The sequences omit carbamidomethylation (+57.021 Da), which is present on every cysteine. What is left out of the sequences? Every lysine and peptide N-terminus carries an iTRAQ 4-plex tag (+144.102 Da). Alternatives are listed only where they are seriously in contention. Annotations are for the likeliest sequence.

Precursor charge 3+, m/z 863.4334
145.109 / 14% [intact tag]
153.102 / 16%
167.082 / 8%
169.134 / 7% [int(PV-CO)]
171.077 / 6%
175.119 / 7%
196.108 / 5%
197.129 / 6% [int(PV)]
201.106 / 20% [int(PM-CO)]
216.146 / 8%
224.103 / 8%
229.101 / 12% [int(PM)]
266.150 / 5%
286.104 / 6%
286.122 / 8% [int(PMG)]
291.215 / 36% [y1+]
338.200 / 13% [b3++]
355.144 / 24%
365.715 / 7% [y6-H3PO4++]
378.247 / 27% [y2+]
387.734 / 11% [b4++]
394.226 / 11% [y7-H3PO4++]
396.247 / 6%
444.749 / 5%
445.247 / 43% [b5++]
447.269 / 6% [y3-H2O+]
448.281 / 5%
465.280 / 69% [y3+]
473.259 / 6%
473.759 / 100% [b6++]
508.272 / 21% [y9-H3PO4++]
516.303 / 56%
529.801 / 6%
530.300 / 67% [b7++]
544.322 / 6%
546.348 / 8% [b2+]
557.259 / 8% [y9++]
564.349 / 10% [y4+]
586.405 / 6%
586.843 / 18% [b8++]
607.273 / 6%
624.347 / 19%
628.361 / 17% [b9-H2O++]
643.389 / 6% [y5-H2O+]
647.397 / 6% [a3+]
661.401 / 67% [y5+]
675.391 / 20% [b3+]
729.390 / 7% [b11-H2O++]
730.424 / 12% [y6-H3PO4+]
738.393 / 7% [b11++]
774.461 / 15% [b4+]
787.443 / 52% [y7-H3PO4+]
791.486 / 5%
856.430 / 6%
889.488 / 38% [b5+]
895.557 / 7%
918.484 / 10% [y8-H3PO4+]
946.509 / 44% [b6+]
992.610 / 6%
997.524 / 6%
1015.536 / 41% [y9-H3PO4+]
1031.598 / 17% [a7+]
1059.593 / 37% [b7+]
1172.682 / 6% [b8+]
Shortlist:
- EKEVDGLLTSDPMGS(+79.97)PVSSK	high, 99%
PTMs: phosphorylation on S15
Molecular formula: C99[13C]9H183N25[15N]3O40PS
Precursor mass error: -1.3 ppm
Cleavages seen: 13 of 19
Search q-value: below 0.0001
Organism: Mus musculus
Order taken from the database: E1-K2, T9-D11, P12-S15

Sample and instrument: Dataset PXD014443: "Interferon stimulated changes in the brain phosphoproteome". Species of origin: Mus musculus. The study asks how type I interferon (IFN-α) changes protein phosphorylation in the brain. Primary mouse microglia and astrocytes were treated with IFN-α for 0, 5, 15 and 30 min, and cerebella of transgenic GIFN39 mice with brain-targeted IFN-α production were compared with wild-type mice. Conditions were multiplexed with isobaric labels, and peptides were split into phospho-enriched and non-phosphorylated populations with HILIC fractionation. Experimental condition: material: primary astrocytes; extract: singly phosphorylated peptides; fraction: 2. Enzyme: trypsin. The mass spectrometer was Q Exactive.